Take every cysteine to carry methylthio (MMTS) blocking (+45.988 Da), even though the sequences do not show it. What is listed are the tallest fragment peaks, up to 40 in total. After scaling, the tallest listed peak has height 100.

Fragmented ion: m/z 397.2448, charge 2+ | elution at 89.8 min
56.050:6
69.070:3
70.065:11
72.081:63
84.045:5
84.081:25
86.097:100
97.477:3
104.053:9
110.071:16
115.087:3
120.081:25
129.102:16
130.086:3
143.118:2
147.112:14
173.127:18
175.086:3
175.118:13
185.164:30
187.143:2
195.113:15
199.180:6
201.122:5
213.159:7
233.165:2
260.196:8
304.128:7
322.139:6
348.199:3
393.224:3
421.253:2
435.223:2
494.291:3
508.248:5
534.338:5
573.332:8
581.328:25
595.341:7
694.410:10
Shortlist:
- VLSSFLK | 99%
Mods: none
Intensity explained: 74%
Source protein: U2 snRNP component HSH155 (HSH155, P49955)
Location: 411-417
Protein's organism: Saccharomyces cerevisiae
Ions assigned: 147.112 y1, 260.196 y2, 494.291 y4, 581.328 y5, 694.410 y6, 213.159 b2, 129.102 y1-H2O, 130.086 y1-NH3, 185.164 a2, 173.127 internal LS-CO, 201.122 internal LS, 304.128 internal SSF-H2O, 322.139 internal SSF, 435.223 internal LSSF, 72.081 imm V, 84.081 imm K-NH3, 86.097 imm L/I, 120.081 imm F

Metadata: The biological source of the sample is Saccharomyces cerevisiae. Conditions of this sample: material: whole cell lysate, affinity pulldown eluate; medium: YPD; time: mid-exponential phase. Peptides were generated by digestion with trypsin. Data acquired on Q Exactive.